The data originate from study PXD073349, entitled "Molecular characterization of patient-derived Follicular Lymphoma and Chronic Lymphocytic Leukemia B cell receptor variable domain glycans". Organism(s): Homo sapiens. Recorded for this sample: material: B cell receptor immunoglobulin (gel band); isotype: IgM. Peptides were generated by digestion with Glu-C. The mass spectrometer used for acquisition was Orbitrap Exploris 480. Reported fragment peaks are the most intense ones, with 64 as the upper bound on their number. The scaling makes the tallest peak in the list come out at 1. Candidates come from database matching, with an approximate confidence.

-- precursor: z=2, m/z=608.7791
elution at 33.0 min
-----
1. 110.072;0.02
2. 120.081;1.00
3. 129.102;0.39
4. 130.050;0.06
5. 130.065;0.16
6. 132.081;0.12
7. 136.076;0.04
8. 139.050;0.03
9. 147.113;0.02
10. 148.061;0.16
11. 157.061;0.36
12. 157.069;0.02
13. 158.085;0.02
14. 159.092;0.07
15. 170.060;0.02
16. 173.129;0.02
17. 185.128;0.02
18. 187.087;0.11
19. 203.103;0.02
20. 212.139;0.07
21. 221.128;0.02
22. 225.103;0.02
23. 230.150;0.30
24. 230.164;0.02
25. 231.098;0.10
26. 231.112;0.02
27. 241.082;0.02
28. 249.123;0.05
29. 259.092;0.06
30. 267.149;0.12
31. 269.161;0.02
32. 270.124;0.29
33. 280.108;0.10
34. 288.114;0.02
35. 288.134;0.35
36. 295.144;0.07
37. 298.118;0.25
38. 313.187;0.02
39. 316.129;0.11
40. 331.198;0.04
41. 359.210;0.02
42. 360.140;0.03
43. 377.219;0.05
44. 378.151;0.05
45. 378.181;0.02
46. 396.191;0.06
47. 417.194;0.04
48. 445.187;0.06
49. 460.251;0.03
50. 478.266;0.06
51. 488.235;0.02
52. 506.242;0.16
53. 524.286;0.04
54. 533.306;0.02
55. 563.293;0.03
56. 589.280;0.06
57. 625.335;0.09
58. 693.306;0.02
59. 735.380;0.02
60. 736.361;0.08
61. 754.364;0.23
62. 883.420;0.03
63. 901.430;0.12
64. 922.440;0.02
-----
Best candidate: EWFFTKTEE
Assignment confidence: secure, 99%
Competing matches: none
Modified residues: none
Molecular formula: C58H77N11O18
Calculated monoisotopic mass: 1215.5448 Da
Precursor error: -1.0 ppm
Intensity explained: 63%
Backbone bonds with an ion: 5 of 8
Source protein: Keratin, type I cytoskeletal 14 (KRT14, P02533)
Species: Homo sapiens
Measured neutral mass: 1215.544 Da
Residues whose order the peaks leave open: E1-W2, F4-T5, T7-E8
Marked peaks: 148.061 -> y1+; 378.151 -> y3+; 506.242 -> y4+; 754.364 -> y6+; 901.430 -> y7+; 316.129 -> b2+; 130.050 -> y1-H2O+; 259.092 -> y2-H2O+; 360.140 -> y3-H2O+; 488.235 -> y4-H2O+; 589.280 -> y5-H2O+; 295.144 -> y5-H2O++; 883.420 -> y7-H2O+; 298.118 -> b2-H2O+; 445.187 -> b3-H2O+; 693.306 -> b5-H2O+; 922.440 -> b7-H2O+; 288.134 -> a2+; 203.103 -> internal-TE-CO; 212.139 -> internal-TK-H2O; 221.128 -> internal-FT-CO; 230.150 -> internal-TK; 231.098 -> internal-TE; 231.112 -> internal-FT-H2O; 249.123 -> internal-FT; 313.187 -> internal-TKT-H2O; 331.198 -> internal-TKT; 359.210 -> internal-FTK-H2O; 377.219 -> internal-FTK; 378.181 -> internal-FFT-H2O; 396.191 -> internal-FFT; 478.266 -> internal-FTKT; 524.286 -> internal-FFTK; 120.081 -> immonium F; 159.092 -> immonium W